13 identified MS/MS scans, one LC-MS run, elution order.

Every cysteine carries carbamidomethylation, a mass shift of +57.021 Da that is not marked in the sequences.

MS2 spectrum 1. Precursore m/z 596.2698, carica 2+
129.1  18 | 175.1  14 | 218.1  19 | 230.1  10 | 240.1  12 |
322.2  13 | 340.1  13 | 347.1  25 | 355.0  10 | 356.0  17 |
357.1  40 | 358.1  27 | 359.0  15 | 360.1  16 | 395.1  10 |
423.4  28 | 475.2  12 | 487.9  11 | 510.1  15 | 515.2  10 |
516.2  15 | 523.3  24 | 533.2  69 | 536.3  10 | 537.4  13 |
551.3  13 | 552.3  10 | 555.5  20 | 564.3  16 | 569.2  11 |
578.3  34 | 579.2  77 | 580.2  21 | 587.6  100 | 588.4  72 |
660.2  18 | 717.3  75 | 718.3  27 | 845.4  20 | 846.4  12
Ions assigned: 175.1 -> y1+ | 218.1 -> b2+ | 347.1 -> b3+ | 360.1 -> y3+ | 423.4 -> y7++ | 475.2 -> b4+ | 487.9 -> y8++ | 515.2 -> b5-NH3+ | 516.2 -> y9++ | 523.3 -> y4+ | 587.6 -> parent-H2O++ | 660.2 -> y5+ | 717.3 -> y6+ | 718.3 -> y6+ isotope | 845.4 -> y7+ | 846.4 -> y7+ isotope
Peptide: CGEKGHYANR
Probability: 99%
Mods: only the fixed ones | Precursor mass error: -0.0 ppm | Measured neutral mass: 1190.525 Da

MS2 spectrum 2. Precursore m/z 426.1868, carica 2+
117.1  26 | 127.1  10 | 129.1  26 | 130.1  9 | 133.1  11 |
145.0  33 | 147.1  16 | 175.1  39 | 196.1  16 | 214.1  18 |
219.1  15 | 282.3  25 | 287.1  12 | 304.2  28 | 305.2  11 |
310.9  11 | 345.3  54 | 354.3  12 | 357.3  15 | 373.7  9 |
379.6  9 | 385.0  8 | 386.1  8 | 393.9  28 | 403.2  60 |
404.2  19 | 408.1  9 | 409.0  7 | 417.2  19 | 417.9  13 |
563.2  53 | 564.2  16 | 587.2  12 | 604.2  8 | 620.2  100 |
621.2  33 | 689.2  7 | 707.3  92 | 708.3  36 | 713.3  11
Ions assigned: 117.1 -> a2+ | 127.1 -> b2-H2O+ | 145.0 -> b2+ | 175.1 -> y1+ | 214.1 -> b3-H2O+ | 282.3 -> y4++ | 287.1 -> y2-NH3+ | 304.2 -> y2+ | 310.9 -> y5++ | 354.3 -> y6++ | 403.2 -> y3+ | 404.2 -> y3+ isotope | 417.2 -> parent-H2O++ | 563.2 -> y4+ | 564.2 -> y4+ isotope | 620.2 -> y5+ | 621.2 -> y5+ isotope | 689.2 -> y6-H2O+ | 707.3 -> y6+ | 708.3 -> y6+ isotope
Peptide: GSSGCVER
Probability: 99%
Mods: only the fixed ones | Precursor mass error: -1.5 ppm | Measured neutral mass: 850.359 Da

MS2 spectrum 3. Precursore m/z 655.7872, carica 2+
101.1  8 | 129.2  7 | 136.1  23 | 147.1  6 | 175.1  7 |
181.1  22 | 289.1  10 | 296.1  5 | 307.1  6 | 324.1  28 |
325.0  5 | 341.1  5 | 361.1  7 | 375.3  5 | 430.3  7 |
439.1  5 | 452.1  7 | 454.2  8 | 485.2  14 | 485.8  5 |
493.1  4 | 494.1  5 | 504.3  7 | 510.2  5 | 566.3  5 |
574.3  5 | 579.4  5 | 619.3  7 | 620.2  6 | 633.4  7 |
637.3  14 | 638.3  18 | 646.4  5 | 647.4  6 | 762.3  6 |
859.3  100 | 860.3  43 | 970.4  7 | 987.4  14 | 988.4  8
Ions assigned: 175.1 -> y1+ | 296.1 -> a2+ | 307.1 -> b2-NH3+ | 324.1 -> b2+ | 375.3 -> y3+ | 430.3 -> y7++ | 452.1 -> b3+ | 485.2 -> y8-H2O++ | 504.3 -> y4+ | 574.3 -> y9++ | 633.4 -> y5+ | 762.3 -> y6+ | 859.3 -> y7+ | 860.3 -> y7+ isotope | 970.4 -> y8-NH3+ | 987.4 -> y8+ | 988.4 -> y8+ isotope
Peptide: YCQPEEEVTR
Probability: 99%
Mods: only the fixed ones | Precursor mass error: -0.8 ppm | Measured neutral mass: 1309.560 Da

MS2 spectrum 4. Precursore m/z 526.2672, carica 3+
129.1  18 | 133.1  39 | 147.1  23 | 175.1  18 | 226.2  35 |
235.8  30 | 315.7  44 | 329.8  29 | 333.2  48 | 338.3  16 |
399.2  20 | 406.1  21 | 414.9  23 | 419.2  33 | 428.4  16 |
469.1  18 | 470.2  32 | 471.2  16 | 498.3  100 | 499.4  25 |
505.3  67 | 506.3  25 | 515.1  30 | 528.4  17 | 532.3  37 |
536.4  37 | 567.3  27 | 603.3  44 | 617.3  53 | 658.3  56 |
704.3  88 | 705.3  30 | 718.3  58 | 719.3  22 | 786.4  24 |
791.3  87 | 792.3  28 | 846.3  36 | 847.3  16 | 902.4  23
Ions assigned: 129.1 -> y1-H2O+ | 147.1 -> y1+ | 329.8 -> b5++ | 333.2 -> y2+ | 399.2 -> b3+ | 428.4 -> b7-H2O++ | 498.3 -> b4+ | 499.4 -> b4+ isotope | 617.3 -> y5+ | 658.3 -> b5+ | 704.3 -> y6+ | 705.3 -> y6+ isotope | 786.4 -> b6+ | 791.3 -> y7+ | 792.3 -> y7+ isotope | 902.4 -> y8-NH3+
Peptide: LREVCQSSGQVWK
Probability: 99%
Mods: only the fixed ones | Precursor mass error: -1.9 ppm | Measured neutral mass: 1575.780 Da

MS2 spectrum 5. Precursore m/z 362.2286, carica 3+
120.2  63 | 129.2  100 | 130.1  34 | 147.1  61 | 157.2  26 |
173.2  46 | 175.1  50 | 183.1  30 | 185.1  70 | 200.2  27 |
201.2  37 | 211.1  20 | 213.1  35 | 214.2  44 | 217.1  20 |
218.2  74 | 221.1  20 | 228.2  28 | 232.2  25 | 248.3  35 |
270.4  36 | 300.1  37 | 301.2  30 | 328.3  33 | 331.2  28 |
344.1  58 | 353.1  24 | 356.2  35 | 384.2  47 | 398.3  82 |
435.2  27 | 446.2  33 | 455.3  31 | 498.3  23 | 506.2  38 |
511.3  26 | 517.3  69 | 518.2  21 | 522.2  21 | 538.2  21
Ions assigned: 147.1 -> y1+ | 200.2 -> a2+ | 211.1 -> b2-NH3+ | 218.2 -> y2+ | 228.2 -> b2+ | 328.3 -> a3+ | 331.2 -> y3+ | 356.2 -> b3+ | 446.2 -> y4+ | 455.3 -> b4+ | 517.3 -> y5+ | 518.2 -> y5+ isotope
Peptide: VKQVLADIAK
Probability: 99%
Mods: none | Precursor mass error: -1.1 ppm | Measured neutral mass: 1083.664 Da

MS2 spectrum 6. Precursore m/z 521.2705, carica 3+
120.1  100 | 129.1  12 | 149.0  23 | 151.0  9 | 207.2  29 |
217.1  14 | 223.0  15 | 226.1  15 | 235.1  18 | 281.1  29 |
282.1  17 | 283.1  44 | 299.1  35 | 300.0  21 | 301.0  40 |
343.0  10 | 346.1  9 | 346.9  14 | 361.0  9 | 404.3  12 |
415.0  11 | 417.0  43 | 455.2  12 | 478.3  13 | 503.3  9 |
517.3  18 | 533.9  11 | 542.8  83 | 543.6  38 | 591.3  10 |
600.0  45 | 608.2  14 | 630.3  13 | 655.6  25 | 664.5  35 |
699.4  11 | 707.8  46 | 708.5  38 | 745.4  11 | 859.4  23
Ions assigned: 120.1 -> immonium F | 129.1 -> y1-H2O+ | 207.2 -> a2+ | 217.1 -> b2-H2O+ | 235.1 -> b2+ | 346.1 -> b3-H2O+ | 404.3 -> y3+ | 478.3 -> b4+ | 517.3 -> y4+ | 533.9 -> y9-H2O++ | 542.8 -> y9++ | 600.0 -> y10++ | 630.3 -> y5+ or b11++ | 664.5 -> y11++ | 707.8 -> y12++ | 745.4 -> y6+ | 859.4 -> y7+
Peptide: FSENPQNDLLTRK
Probability: 99%
Mods: none | Precursor mass error: +0.0 ppm | Measured neutral mass: 1560.790 Da

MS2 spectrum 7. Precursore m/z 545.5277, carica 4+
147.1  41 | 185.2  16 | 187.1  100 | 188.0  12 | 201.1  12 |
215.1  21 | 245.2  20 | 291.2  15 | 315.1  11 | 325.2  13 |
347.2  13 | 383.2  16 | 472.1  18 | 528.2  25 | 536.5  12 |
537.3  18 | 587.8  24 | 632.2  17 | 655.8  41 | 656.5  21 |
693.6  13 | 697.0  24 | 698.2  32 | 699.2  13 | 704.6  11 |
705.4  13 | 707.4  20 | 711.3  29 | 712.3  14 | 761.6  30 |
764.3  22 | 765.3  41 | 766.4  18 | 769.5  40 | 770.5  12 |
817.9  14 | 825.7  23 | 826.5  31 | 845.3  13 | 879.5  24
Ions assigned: 147.1 -> y1+ | 187.1 -> a2+ | 215.1 -> b2+ | 383.2 -> b4-H2O+ | 537.3 -> y4+ | 632.2 -> y16+++ | 655.8 -> y17+++ | 693.6 -> y18+++ | 711.3 -> y6+ | 712.3 -> y6+ isotope | 769.5 -> y13++ | 879.5 -> b16++
Peptide: TLADQLEGREELLSSDM[+15.9949]KK
Probability: 99%
Mods: oxidation on M17 | Precursor mass error: -1.0 ppm | Measured neutral mass: 2178.082 Da

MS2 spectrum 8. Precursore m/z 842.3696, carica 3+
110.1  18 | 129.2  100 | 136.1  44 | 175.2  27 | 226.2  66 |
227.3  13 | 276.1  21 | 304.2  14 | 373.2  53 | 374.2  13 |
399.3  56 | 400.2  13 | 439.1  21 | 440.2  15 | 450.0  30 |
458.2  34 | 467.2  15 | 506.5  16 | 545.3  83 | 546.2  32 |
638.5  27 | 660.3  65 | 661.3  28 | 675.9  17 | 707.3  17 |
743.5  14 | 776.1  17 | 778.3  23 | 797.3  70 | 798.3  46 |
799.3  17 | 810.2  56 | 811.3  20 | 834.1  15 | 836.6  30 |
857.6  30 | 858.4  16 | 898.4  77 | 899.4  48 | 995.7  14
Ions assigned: 110.1 -> immonium H | 136.1 -> immonium Y | 175.2 -> y1+ | 226.2 -> b2+ | 373.2 -> b3+ | 374.2 -> b3+ isotope | 399.3 -> y7++ | 450.0 -> y8++ | 458.2 -> y4+ | 506.5 -> y9++ | 545.3 -> y5+ | 546.2 -> y5+ isotope | 638.5 -> y11++ | 660.3 -> y6+ | 661.3 -> y6+ isotope | 675.9 -> b10++ | 776.1 -> y13++ | 797.3 -> y7+ | 798.3 -> y7+ isotope | 857.6 -> y14++ | 898.4 -> y8+ | 899.4 -> y8+ isotope
Peptide: PKFYCDYCDTYLTHDSPSVR with an M+1 precursor
Probability: 90%
Mods: only the fixed ones | Measured neutral mass: 2524.087 Da (M+1 peak)

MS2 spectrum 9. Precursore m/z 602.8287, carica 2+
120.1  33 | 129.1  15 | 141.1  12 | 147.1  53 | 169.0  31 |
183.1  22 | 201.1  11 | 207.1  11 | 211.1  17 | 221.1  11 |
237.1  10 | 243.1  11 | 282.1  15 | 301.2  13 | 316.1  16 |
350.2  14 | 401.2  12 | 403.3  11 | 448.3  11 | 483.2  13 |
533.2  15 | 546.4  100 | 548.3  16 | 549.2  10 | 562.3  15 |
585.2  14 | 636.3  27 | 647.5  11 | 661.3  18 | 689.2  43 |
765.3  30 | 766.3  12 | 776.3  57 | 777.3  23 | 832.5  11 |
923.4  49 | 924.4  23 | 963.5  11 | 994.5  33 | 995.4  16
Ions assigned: 120.1 -> immonium F | 183.1 -> a2+ | 211.1 -> b2+ | 282.1 -> b3+ | 401.2 -> a4+ | 533.2 -> y4+ | 546.4 -> y10++ | 689.2 -> y6+ | 776.3 -> y7+ | 777.3 -> y7+ isotope | 923.4 -> y8+ | 924.4 -> y8+ isotope | 994.5 -> y9+ | 995.4 -> y9+ isotope
Peptide: LPAFSGVIMNR
Probability: 99%
Mods: none | Precursor mass error: -0.5 ppm | Measured neutral mass: 1203.643 Da

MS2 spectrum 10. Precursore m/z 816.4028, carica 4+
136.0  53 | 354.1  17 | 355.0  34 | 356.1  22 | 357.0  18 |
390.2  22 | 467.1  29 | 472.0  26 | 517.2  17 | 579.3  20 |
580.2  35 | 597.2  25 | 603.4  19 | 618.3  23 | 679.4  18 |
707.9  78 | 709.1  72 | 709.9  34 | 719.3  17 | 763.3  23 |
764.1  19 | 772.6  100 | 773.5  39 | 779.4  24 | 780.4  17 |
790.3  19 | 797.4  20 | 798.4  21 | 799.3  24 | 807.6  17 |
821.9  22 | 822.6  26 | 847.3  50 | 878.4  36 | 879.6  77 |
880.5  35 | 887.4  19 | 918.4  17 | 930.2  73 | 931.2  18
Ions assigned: 136.0 -> immonium Y | 354.1 -> b3-NH3+ | 467.1 -> b4-NH3+ | 579.3 -> b5-H2O+ or y11++ | 597.2 -> b5+ | 679.4 -> y13++ | 707.9 -> y14++ | 772.6 -> y15++ | 779.4 -> b7-H2O+ | 797.4 -> b7+ | 821.9 -> y16++ | 879.6 -> y17++ | 887.4 -> y8+ | 930.2 -> y18++
Peptide: QQNLILSYAEDETDVEGTVNGVTHTSTGKR
Probability: 90%
Mods: none | Precursor mass error: +2.2 ppm | Measured neutral mass: 3261.582 Da

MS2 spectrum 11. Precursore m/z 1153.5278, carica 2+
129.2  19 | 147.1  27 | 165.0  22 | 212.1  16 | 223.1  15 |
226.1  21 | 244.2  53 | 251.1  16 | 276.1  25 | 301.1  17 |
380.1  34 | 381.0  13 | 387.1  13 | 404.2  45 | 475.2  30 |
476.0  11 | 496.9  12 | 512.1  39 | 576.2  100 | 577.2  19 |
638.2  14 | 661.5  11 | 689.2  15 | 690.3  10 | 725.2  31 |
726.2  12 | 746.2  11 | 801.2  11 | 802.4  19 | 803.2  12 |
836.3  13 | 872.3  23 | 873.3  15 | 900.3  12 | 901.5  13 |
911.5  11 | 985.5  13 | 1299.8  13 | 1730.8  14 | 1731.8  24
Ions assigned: 147.1 -> y1+ | 226.1 -> y2-H2O+ | 244.2 -> y2+ | 276.1 -> b2+ | 387.1 -> b3-NH3+ or y3-NH3+ | 404.2 -> y3+ or b3+ | 475.2 -> y4+ | 476.0 -> y4+ isotope | 576.2 -> b5+ | 577.2 -> b5+ isotope | 638.2 -> y5+ | 661.5 -> b11++ | 725.2 -> y6+ | 726.2 -> y6+ isotope | 801.2 -> b7+ | 872.3 -> y7+ | 873.3 -> y7+ isotope | 900.3 -> b8+ | 985.5 -> y8+ | 1730.8 -> y14+
Peptide: M[+15.9949]QKGDPQVYEELFSYACPK
Probability: 99%
Mods: oxidation on M1 | Precursor mass error: +0.7 ppm | Measured neutral mass: 2305.041 Da

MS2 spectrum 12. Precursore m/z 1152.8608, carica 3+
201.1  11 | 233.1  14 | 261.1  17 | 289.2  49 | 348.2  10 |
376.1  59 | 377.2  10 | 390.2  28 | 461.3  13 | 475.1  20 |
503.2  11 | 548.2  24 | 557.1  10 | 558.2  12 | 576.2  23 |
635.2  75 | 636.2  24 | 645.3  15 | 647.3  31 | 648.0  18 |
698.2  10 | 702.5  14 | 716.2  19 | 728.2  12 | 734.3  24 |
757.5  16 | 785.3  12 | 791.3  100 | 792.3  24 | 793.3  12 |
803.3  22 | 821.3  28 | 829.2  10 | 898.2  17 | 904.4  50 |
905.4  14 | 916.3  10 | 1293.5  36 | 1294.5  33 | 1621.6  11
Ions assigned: 201.1 -> a2+ | 289.2 -> y3+ | 348.2 -> a3+ | 376.1 -> b3+ | 377.2 -> b3+ isotope | 461.3 -> y5+ | 475.1 -> b4+ | 548.2 -> y6+ | 558.2 -> b5-H2O+ | 576.2 -> b5+ | 635.2 -> y7+ | 636.2 -> y7+ isotope | 645.3 -> b6-H2O+ | 647.3 -> y13++ | 716.2 -> b7-H2O+ or y8-H2O+ | 734.3 -> y8+ or b7+ | 791.3 -> y9+ | 792.3 -> y9+ isotope | 803.3 -> b8-H2O+ | 821.3 -> b8+ | 904.4 -> y10+ | 905.4 -> y10+ isotope | 1293.5 -> y13+ | 1294.5 -> y13+ isotope | 1621.6 -> y16+
Peptide: DLM[+15.9949]VTSASPGDSEAGGGTSVISQPYELGVSSGDGGR
Probability: 90%
Mods: oxidation on M3 | Precursor mass error: -0.8 ppm | Measured neutral mass: 3455.561 Da

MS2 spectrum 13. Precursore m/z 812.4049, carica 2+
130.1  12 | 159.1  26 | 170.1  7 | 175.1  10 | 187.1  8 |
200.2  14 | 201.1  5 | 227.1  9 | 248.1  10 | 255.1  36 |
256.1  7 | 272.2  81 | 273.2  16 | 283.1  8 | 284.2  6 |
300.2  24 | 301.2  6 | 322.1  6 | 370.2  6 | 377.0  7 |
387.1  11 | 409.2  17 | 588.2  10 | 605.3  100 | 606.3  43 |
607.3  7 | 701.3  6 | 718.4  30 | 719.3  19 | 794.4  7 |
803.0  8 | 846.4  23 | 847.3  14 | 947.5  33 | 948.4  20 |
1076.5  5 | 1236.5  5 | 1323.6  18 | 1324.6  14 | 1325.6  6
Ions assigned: 175.1 -> y1+ | 272.2 -> a2+ | 283.1 -> b2-NH3+ | 300.2 -> b2+ | 322.1 -> y2+ | 370.2 -> b3-NH3+ | 387.1 -> b3+ | 409.2 -> y3+ | 588.2 -> y5-NH3+ | 605.3 -> y5+ | 606.3 -> y5+ isotope | 701.3 -> y6-NH3+ | 718.4 -> y6+ | 803.0 -> parent-H2O++ | 846.4 -> y7+ | 847.3 -> y7+ isotope | 947.5 -> y8+ | 948.4 -> y8+ isotope | 1076.5 -> y9+ | 1236.5 -> y10+ | 1323.6 -> y11+ | 1324.6 -> y11+ isotope
Peptide: WLSCETQLPVSFR with an M+1 precursor
Probability: 90%
Mods: only the fixed ones | Measured neutral mass: 1622.795 Da (M+1 peak)

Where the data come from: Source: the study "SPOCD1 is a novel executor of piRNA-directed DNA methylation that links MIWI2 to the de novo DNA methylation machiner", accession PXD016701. The sample was prepared from Mus musculus. Recorded for this sample: material: foetal testis; time: embryonic day 16.5; genotype: Spocd1 HA-tagged (Spocd1HA/+); treatment: benzonase; extract: anti-HA immunoprecipitation. The peptides result from digestion with trypsin. Acquisition details: instrument Orbitrap Fusion Lumos, fragmentation HCD. Fragment m/z values are accurate only to about 0.5.